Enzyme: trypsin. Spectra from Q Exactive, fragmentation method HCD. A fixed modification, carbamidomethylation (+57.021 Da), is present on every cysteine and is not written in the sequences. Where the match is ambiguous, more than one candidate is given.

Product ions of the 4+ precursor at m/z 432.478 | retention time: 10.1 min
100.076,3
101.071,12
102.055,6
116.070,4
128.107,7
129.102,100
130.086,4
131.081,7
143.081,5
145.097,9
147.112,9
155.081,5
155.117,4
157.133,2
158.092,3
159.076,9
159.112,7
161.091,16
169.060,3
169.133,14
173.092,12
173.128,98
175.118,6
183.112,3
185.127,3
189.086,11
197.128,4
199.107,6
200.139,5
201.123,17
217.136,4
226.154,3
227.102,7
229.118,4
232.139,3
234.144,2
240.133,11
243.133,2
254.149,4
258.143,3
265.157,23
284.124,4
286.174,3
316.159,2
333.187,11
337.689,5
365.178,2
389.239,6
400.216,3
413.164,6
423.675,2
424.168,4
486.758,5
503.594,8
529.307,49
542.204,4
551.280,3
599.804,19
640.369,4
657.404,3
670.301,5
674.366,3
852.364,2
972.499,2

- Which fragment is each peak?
  y1 +R 175.118
y2 +G 232.139
y3 +T 333.187
y6 +KPV 657.404
y9 +GEE 972.499
y9++ 486.758
y10++ +E 551.280
b2 +TV 201.123
b11++ 599.804
y1-NH3 158.092
y3-NH3 316.159
y6-NH3 640.369
b2-H2O 183.112
a2 173.128
internal TG-CO 131.081
internal TG 159.076
internal PV-CO 169.133
internal PV 197.128
internal PE-CO 199.107
internal AK 200.139
internal KP 226.154
internal PE 227.102
internal VE 229.118
internal EK-H2O 240.133
internal EK 258.143
internal PEG 284.124
internal PEGE 413.164
internal PEGEE 542.204
internal PEGEEK 670.301
imm E 102.055

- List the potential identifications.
  TVEAKPEGEEKPVTGR [almost certain, 99%]

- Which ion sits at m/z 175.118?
  The identity of the m/z 175.118 peak is y1: the last residue (R), charge 1+.

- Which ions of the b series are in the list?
  b2 and b11.

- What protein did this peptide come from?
  Selenoprotein Pa isoform X1 (selenop, A0ABM3DW32), residues 203 to 218; it is shared, with other genes numbering 1.

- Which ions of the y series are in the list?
  y1, y2, y3, y6, y9 and y10.